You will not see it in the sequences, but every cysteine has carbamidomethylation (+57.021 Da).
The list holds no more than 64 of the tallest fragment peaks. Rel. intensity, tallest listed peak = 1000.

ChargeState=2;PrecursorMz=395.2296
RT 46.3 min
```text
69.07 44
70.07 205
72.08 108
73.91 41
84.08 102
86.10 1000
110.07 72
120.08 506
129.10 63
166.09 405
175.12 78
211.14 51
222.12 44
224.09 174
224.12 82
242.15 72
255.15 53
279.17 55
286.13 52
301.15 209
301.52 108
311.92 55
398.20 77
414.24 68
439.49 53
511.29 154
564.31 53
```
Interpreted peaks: 166.09 y1 +F, 279.17 y2 +L, 301.15 b3 +KGD, 398.20 b4 +P, 511.29 b5 +I, 211.14 internal-PI, 70.07 imm(P), 84.08 imm(K-17), 86.10 imm(L/I), 120.08 imm(F)
Match: KGDPILF 0.95
PTMs: none
Elemental formula: C38H60N8O10
Precursor mass error: +1.8 ppm
Backbone bonds with an ion: 4 of 6
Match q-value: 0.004
Organism: Streptomyces peucetius
Neutral mass: 788.445 Da
Specificity: one end was not made by the enzyme
Order taken from the database: K1-D3

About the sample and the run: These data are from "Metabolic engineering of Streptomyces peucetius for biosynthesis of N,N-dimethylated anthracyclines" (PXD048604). This one is from Streptomyces peucetius subsp. caesius. For digestion, trypsin was used. Which instrument and fragmentation? Q Exactive HF and HCD.